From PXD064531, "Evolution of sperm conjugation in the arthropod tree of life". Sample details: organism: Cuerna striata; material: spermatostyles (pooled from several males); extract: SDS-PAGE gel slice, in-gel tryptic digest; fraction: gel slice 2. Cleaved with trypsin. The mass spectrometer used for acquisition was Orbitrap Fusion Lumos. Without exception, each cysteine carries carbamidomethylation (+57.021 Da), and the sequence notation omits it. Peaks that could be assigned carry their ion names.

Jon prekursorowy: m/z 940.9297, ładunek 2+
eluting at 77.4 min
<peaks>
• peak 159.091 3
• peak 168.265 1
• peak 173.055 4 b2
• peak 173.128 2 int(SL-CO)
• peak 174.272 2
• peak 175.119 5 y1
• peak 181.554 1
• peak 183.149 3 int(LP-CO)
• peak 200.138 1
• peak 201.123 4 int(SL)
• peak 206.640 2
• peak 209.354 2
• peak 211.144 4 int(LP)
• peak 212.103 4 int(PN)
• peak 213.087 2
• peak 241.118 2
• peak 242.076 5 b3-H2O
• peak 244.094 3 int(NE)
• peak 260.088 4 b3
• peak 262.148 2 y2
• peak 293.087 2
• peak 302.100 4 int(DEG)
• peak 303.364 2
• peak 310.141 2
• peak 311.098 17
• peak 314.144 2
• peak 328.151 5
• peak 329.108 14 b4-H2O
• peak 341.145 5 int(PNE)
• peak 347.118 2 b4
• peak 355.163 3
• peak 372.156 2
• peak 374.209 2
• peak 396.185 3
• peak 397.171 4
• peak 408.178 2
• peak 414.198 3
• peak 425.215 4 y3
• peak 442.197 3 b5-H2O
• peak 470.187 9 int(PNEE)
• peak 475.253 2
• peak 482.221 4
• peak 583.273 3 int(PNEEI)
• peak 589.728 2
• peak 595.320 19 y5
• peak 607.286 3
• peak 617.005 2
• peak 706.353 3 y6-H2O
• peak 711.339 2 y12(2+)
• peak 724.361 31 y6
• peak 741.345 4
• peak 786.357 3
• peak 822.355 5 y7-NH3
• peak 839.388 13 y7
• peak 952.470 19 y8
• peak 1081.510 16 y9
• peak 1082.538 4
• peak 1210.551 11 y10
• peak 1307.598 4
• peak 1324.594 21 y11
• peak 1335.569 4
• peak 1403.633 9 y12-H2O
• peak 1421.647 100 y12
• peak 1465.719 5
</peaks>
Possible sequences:
  N[Deamidated]GSSLPNEEIDEGLYSR 0.98
Modified residues: deamidation on N1
Error: +0.7 ppm
Intensity explained: 76%
Protein match: E1 ubiquitin-activating enzyme (g.42566, A0A1B6EJ56)
Neutral mass: 1879.845 Da